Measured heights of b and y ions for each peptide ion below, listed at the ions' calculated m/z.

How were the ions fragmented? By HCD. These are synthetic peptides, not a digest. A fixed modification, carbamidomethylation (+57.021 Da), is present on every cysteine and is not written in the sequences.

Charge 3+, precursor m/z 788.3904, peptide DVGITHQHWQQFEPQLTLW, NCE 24
205.097 83 y1
318.181 61 y2
419.229 9 y3
665.818 8 b11^2
739.352 7 b12^2
803.873 100 b13^2
852.400 11 b14^2
888.432 6 b8
916.429 100 b15^2
972.971 53 b16^2
1023.495 47 b17^2
1080.037 28 b18^2

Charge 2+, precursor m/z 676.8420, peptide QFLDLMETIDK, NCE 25
147.113 19 y1
262.140 28 y2
276.134 36 b2
375.224 10 y3
389.218 18 b3
476.271 31 y4
482.736 2 y8^2
504.245 7 b4
539.278 14 y9^2
605.314 50 y5
612.813 2 y10^2
617.329 4 b5
736.355 97 y6
849.439 64 y7
964.466 100 y8
1077.550 86 y9
1091.544 2 b9
1206.571 4 b10
1224.618 11 y10

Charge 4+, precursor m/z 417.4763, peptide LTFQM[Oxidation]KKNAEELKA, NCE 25
215.139 7 b2
218.150 4 y2
330.682 1 y6^2
331.234 4 y3
344.201 1 y9^3
387.703 1 y7^2
393.213 1 y10^3
403.210 1 b10^3
435.899 2 y11^3
451.751 1 y8^2
460.277 3 y4
484.922 52 y12^3
504.271 1 b8^2
515.798 2 y9^2
518.605 100 y13^3
526.617 1 b13^3
589.316 7 y10^2
589.319 7 y5
604.311 1 b10^2
653.345 6 y11^2
668.832 5 b11^2
726.879 1 y12^2
774.399 1 y7